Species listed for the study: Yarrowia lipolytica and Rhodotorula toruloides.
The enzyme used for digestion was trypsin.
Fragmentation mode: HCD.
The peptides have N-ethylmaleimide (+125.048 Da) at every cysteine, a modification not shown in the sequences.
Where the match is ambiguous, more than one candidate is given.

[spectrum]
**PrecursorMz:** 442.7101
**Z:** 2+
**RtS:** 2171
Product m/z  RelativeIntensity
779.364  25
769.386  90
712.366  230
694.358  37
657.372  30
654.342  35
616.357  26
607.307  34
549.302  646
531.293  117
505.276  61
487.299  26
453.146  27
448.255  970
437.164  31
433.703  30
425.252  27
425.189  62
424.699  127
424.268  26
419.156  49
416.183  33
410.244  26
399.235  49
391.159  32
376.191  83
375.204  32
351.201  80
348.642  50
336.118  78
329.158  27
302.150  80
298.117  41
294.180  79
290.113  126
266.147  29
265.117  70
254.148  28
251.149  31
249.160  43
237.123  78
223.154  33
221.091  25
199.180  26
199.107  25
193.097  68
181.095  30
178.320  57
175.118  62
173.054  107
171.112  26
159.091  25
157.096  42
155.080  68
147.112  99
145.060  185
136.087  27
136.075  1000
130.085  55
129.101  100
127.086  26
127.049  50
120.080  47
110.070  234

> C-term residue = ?
Lysine, i.e. K.

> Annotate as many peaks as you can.
120.080 -> immonium F, 127.086 -> int(PG-CO), 129.101 -> y(1)-H2O+, 130.085 -> y(1)-NH3+, 136.075 -> immonium Y, 145.060 -> a(2)+, 147.112 -> y(1)+, 155.080 -> int(PG), 171.112 -> int(TP-CO), 173.054 -> b(2)+, 181.095 -> int(TP-H2O), 193.097 -> int(GY-CO), 199.107 -> int(TP), 221.091 -> int(GY), 237.123 -> int(YT-CO), 265.117 -> int(YT), 266.147 -> y(5)-H2O++, 294.180 -> y(2)+, 302.150 -> int(PGF), 336.118 -> b(3)+, 351.201 -> y(3)+, 376.191 -> y(7)-H2O++, 419.156 -> b(4)-H2O+, 433.703 -> p-H2O++, 437.164 -> b(4)+, 448.255 -> y(4)+, 531.293 -> y(5)-H2O+, 549.302 -> y(5)+, 694.358 -> y(6)-H2O+, 712.366 -> y(6)+, 769.386 -> y(7)+

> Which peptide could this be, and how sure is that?
1. DGYTPGFK - 99%

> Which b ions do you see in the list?
b2, b3 and b4.